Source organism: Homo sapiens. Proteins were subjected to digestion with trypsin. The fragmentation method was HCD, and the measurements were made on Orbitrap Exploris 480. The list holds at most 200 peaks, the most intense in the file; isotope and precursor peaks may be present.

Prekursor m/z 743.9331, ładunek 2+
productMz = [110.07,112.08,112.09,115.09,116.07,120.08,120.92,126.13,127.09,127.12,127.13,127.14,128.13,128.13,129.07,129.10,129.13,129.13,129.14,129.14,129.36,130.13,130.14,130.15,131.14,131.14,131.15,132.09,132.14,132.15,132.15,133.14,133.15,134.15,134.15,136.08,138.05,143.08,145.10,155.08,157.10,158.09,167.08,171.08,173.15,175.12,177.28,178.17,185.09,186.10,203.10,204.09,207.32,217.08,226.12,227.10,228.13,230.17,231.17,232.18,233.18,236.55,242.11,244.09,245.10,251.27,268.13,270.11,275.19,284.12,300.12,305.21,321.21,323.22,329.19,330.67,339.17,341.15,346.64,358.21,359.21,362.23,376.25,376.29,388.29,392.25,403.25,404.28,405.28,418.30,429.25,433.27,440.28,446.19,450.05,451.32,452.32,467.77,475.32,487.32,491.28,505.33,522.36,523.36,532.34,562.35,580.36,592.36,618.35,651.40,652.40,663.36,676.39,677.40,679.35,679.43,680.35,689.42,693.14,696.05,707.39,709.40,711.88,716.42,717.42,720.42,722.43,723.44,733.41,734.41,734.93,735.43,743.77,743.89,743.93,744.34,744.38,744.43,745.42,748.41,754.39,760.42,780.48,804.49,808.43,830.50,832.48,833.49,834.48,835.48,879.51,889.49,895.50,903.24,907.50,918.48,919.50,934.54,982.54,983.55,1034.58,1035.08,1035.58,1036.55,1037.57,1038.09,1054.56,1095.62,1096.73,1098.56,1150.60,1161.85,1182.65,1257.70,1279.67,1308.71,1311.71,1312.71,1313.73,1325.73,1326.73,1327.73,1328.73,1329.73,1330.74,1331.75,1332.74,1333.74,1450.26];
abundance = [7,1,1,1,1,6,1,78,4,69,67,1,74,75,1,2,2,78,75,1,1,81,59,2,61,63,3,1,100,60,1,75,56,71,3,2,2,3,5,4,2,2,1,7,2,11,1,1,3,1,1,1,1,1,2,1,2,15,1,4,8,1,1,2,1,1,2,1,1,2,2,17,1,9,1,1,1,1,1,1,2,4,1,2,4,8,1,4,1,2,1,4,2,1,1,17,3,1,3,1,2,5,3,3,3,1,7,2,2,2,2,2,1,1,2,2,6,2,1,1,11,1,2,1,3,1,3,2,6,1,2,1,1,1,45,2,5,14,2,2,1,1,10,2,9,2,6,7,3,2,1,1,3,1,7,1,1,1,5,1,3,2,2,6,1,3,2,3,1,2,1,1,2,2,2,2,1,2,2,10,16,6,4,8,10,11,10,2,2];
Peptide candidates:
1. [TMTpro]-SLSDTVEK[TMTpro], 99%
Calculated mass: 1485.8536 Da | Mass error: -1.3 ppm | Explained intensity: 78% | Taxon: Homo sapiens | Precursor neutral mass: 1485.852 Da
Identified fragments: 451.32 y(1)+, 580.36 y(2)+, 679.43 y(3)+, 780.48 y(4)+, 895.50 y(5)+, 982.54 y(6)+, 1095.62 y(7)+, 392.25 b(1)+, 505.33 b(2)+, 592.36 b(3)+, 707.39 b(4)+, 808.43 b(5)+, 907.50 b(6)+, 1036.55 b(7)+, 562.35 y(2)-H2O+, 487.32 b(2)-H2O+, 889.49 b(6)-H2O+, 879.51 a(6)+, 734.93 parent-H2O++, 743.93 parent++, 305.21 whole tag, 126.13 tag reporter, 127.12 tag reporter, 127.13 tag reporter, 127.14 tag reporter, 128.13 tag reporter, 128.13 tag reporter, 129.13 tag reporter, 129.13 tag reporter, 129.14 tag reporter, 129.14 tag reporter, 130.13 tag reporter, 130.14 tag reporter, 130.15 tag reporter, 131.14 tag reporter, 131.14 tag reporter, 131.15 tag reporter, 132.14 tag reporter, 132.15 tag reporter, 132.15 tag reporter, 133.14 tag reporter, 133.15 tag reporter, 134.15 tag reporter, 134.15 tag reporter, 452.32 y(1)+ 13C, 735.43 parent-H2O++ 13C, 744.43 parent++ 13C, 983.55 y(6)+ 13C
Another precursor seems to contribute: [TMTpro]-QVGSGVTTDQVQAEAK[TMTpro] (3+), giving 522.36 y(2)+, 532.34 b(2)+, 651.40 y(3)+, 676.39 b(4)+, 722.43 y(4)+, 733.41 b(5)+, 832.48 b(6)+, 1034.58 b(8)+